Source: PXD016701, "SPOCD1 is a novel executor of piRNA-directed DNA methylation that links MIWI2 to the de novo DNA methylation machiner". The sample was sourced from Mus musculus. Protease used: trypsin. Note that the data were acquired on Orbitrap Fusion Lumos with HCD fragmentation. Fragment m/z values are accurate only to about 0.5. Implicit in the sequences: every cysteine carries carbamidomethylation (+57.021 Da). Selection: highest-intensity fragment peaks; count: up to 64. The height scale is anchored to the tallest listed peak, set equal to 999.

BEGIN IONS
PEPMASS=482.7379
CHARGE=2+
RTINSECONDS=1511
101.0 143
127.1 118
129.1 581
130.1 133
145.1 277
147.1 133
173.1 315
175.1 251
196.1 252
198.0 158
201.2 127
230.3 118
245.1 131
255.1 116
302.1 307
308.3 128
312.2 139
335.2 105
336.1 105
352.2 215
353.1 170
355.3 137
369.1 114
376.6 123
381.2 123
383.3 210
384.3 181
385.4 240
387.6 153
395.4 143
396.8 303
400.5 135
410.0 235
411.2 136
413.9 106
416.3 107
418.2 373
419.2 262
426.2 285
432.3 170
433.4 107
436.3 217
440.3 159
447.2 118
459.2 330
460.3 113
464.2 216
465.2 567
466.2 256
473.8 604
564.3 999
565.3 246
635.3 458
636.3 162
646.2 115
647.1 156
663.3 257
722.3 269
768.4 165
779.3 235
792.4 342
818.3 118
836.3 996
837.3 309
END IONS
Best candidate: GAGGSAGATTSK (confidence 99%)
Modified residues: none; Molecular formula: C37H65N13O17; Calculated mass: 963.4621 Da; Mass error: -0.9 ppm; Explained intensity: 39%; From protein: DNA/RNA-binding protein KIN17 (Kin, Q8K339); Species: Mus musculus; Neutral mass: 963.461 Da
Peak assignments:
- 564.3: y6
- 836.3: y10
- 473.8: parent-H2O^2
- 129.1: b2 or y1-H2O
- 635.3: y7
- 837.3: y10 M+1
- 302.1: a5
- 722.3: y8
- 565.3: y6 M+1
- 779.3: y9
- 436.3: y4
- 636.3: y7 M+1
- 101.0: a2
- 147.1: y1
- 818.3: b11
- 335.2: y3